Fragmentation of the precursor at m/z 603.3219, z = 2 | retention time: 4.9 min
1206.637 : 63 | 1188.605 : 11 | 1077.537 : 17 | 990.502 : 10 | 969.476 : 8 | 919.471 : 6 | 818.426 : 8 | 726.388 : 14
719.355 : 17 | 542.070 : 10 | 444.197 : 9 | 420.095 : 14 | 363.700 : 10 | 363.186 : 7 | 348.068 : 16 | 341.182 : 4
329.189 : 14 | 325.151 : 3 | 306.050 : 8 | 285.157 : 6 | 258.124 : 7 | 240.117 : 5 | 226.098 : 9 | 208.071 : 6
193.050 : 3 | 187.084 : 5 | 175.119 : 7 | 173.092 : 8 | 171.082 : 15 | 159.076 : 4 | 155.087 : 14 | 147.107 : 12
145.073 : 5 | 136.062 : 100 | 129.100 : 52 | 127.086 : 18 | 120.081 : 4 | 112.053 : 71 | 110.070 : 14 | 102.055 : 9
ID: KSATVGAEVSEK
Est. probability: 90%
Chemical formula: C50H88N14O20; Precursor error: -0.6 ppm; Share of listed intensity explained: 12%; Backbone bonds with an ion: 6 of 11; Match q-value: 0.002; Precursor neutral mass: 1204.629 Da; Order taken from the database: G6-V9, S10-K12
Identified fragments:
mz,ion
102.055,imm(E)
363.186,y3
719.355,y7
818.426,y8
919.471,y9
990.502,y10
1077.537,y11

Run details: For digestion, trypsin was used.